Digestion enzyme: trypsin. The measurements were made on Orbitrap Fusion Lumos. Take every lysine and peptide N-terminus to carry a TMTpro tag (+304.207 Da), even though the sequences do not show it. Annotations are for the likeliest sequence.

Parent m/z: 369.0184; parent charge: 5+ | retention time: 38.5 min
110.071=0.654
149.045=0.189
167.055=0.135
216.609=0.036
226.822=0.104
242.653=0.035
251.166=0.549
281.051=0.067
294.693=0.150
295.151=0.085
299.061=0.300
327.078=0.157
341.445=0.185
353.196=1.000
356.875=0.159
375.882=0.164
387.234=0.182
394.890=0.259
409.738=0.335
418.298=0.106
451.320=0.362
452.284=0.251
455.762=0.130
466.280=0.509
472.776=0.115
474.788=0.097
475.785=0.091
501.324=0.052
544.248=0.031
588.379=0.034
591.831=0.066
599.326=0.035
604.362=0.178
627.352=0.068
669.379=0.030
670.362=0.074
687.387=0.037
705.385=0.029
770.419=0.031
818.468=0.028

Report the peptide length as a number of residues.
11 residues long.

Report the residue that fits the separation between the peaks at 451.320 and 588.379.
Difference 137.059, in line with histidine (H) (residue mass 137.059).

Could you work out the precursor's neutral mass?
Computed: 1840.056 Da. Method: (m/z − 1.00728) × 5.

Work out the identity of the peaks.
y1 +K = 451.32 | y2 +H = 588.38 | y2++ = 294.69 | y5++ +GGA = 387.23 | y6++ +H = 455.76 | b3 +RED = 705.39 | b3++ = 353.20 | b4 +L = 818.47 | b4++ = 409.74 | b5++ +L = 466.28 | b6+++ +H = 356.88 | b7+++ +G = 375.88 | b8++ +G = 591.83 | b8+++ = 394.89 | b9++ +A = 627.35 | imm. H = 110.07

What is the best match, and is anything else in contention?
REDLLHGGAHK
Confidence: almost certain, 99%

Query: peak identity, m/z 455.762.
The annotation at m/z 455.762 is y6++, which stands for the last 6 residues (HGGAHK), charge 2+.

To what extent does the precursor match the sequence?
The computed m/z is 369.0186; the error is therefore -0.5 ppm.

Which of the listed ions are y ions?
y1, y2, y5 and y6.

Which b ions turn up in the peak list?
b3, b4, b5, b6, b7, b8 and b9.